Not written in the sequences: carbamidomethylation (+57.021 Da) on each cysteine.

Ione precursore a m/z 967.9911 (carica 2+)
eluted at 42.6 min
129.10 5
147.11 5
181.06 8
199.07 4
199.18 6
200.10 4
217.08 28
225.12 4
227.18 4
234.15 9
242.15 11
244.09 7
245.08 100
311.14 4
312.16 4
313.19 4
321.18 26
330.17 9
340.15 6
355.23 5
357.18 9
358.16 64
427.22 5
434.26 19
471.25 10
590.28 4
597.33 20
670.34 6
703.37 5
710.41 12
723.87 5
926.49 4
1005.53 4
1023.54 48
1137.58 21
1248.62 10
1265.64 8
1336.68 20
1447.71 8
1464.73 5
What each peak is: 147.11 (y1), 234.15 (y2), 321.18 (y3), 434.26 (y4), 597.33 (y5), 710.41 (y6), 926.49 (y8), 1023.54 (y9), 1137.58 (y10), 1265.64 (y11), 1336.68 (y12), 1464.73 (y13), 245.08 (b2), 358.16 (b3), 471.25 (b4), 670.34 (b6), 129.10 (y1-H2O), 1005.53 (y9-H2O), 1248.62 (y11-NH3), 1447.71 (y13-NH3), 723.87 (y13-H2O++), 340.15 (b3-H2O), 217.08 (a2), 330.17 (a3), 199.18 (internal LL-CO), 200.10 (internal QA), 227.18 (internal LL), 242.15 (internal LQ), 313.19 (internal LQA), 355.23 (internal LLQ), 427.22 (internal PSEL), 590.28 (internal PSELY), 703.37 (internal PSELYL)
Best hit: N[Deamidated]ELLQAQNPSELYLSSK
Reliability: 99%
Close rivals: -
Formula: C84H135N21O31 | Share of listed intensity explained: 92% | Source protein: BAG family molecular chaperone regulator 5 (BAG5, Q9UL15) | Protein's organism: Homo sapiens | Neutral mass: 1933.968 Da | Residues the ladder does not order: N1-E2, S10-E11

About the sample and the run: The biological material was derived from Homo sapiens. Enzymatic digestion was performed using trypsin. The peptide ions were fragmented by HCD.